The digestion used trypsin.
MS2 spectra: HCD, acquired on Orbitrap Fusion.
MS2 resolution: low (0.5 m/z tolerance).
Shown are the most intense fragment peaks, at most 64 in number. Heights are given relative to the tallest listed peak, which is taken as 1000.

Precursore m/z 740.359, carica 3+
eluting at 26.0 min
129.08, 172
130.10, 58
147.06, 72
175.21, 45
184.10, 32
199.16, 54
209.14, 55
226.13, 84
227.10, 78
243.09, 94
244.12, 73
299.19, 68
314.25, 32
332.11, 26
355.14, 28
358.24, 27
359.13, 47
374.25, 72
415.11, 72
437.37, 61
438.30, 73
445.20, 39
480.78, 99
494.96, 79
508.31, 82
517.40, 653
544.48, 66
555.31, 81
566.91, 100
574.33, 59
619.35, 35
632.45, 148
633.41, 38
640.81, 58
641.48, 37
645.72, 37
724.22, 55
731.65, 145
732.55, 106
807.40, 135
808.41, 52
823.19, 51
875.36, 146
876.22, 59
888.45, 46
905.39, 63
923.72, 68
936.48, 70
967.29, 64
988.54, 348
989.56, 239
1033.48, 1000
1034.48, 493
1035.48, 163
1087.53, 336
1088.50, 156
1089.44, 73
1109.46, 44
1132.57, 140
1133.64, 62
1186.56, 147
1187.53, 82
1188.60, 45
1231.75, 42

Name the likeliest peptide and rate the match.
* NKMAEGDELVVPETSDNSRK [99%]

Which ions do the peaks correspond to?
y9	1033.48
y9++	517.40
y9 iso1	1034.48
b9	988.54
b10	1087.53
b9 iso1	989.56
y1-H2O	129.08
b10 iso1	1088.50
b11	1186.56
b8	875.36
y10	1132.57
y7	807.40
y10++	566.91
b2	243.09
b2-NH3	226.13
b11 iso1	1187.53
b8++	438.30
y1	147.06
b3	374.25
y8	936.48
b10++	544.48
y10 iso1	1133.64
b8 iso1	876.22
b5	574.33
y7 iso1	808.41
y11	1231.75
b4	445.20
y5	619.35

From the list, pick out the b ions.
b2, b3, b4, b5, b8, b9, b10 and b11.

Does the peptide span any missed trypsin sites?
Yes, 2; the enzyme did not cut after K2 and R19.

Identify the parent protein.
Serine/threonine-protein kinase MRCK alpha (CDC42BPA, Q5VT25), residues 1513 to 1532.

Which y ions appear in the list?
y1, y5, y7, y8, y9, y10 and y11.